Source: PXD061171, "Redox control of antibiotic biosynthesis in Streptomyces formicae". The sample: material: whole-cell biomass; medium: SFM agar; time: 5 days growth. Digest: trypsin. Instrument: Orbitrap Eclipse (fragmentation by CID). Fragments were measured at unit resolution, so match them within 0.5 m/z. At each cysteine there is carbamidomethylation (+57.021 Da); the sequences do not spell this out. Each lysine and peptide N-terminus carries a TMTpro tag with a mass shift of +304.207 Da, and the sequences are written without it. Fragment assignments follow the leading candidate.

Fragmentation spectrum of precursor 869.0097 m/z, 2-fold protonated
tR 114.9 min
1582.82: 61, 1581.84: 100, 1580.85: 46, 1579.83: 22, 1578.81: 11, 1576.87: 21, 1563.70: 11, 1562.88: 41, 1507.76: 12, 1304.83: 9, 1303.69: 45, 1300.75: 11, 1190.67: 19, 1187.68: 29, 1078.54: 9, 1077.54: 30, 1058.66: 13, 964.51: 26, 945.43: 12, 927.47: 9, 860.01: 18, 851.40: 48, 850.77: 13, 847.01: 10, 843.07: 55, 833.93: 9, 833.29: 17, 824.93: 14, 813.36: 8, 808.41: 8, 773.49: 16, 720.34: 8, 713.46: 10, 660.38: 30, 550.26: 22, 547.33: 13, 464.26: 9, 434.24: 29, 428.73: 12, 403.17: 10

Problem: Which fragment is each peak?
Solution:
1303.69 y11
1562.88 b11
1077.54 y9
660.38 b3
1187.68 b8
434.24 b1
964.51 y8
550.26 y4
1190.67 y10
860.01 prec-H2O²⁺
773.49 b4
547.33 b2
1058.66 b7
945.43 b6
1300.75 b9
1563.70 b11 13C
1078.54 y9 13C
927.47 b6-H2O
1304.83 y11 13C

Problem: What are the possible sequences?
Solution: ELLLTALELFDR (0.99)

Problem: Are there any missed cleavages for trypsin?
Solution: None were missed.